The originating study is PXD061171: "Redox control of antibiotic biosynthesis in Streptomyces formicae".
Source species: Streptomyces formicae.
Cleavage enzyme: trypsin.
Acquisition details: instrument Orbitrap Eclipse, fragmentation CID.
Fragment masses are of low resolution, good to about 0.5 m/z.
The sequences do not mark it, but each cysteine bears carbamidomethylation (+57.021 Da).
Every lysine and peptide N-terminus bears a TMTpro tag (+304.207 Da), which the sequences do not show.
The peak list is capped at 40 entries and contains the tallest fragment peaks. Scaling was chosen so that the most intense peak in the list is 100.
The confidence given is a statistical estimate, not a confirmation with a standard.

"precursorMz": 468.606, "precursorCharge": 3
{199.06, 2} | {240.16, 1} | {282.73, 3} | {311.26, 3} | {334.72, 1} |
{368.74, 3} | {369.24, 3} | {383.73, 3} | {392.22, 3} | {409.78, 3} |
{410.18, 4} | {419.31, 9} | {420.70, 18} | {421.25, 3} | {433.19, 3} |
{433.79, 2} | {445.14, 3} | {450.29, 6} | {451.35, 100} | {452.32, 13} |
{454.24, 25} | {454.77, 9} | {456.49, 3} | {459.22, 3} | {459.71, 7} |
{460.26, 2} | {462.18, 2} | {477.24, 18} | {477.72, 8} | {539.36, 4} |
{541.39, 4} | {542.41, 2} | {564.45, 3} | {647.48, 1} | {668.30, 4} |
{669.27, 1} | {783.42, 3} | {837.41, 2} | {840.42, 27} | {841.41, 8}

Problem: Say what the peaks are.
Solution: y1 (451.35), b5 (840.42), b6++ (477.24), b5++ (420.70), y1 iso1 (452.32), b5 iso1 (841.41), b2 (539.36), b3 (668.30), y2 (564.45), b4 (783.42), y3++ (311.26), y2++ (282.73), y4++ (368.74), b3 iso1 (669.27)

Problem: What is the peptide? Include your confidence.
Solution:
#1 SFEDGLK: 0.99

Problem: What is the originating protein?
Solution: Zinc ABC transporter, periplasmic-binding protein ZnuA (KY5_2610, A0A291Q7W1), residues 199 to 205.

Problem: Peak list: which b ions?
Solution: b2, b3, b4, b5 and b6.

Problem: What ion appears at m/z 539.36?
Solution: m/z 539.36 corresponds to b2, i.e. the first 2 residues (SF), charge 1+.

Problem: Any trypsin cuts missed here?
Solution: Zero.